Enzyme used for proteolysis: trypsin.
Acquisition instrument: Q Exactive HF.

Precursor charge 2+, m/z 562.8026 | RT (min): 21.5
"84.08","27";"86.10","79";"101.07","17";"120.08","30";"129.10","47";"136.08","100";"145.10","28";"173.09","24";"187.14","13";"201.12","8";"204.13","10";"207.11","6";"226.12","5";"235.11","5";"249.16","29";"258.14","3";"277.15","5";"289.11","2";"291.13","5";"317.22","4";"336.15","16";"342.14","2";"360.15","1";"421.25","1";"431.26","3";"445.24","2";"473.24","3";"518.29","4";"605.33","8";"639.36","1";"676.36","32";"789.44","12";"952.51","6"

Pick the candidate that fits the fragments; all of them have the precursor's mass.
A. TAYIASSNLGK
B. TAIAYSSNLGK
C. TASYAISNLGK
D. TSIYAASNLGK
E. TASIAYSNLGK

It is A, TAYIASSNLGK. Matched ions (b and y): 10 for A, 7 for B, 6 for C, 4 for D and 6 for E.

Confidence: 0.99
Peak labels:
  84.08 imm K-NH3
  86.10 imm L/I
  129.10 y1-H2O
  136.08 imm Y
  145.10 a2
  173.09 b2
  204.13 y2
  207.11 int. AY-CO
  235.11 int. AY
  249.16 int. YI-CO
  277.15 int. YI
  289.11 int. SSN
  317.22 y3
  336.15 b3
  360.15 int. ASSN
  431.26 y4
  518.29 y5
  605.33 y6
  676.36 y7
  789.44 y8
  952.51 y9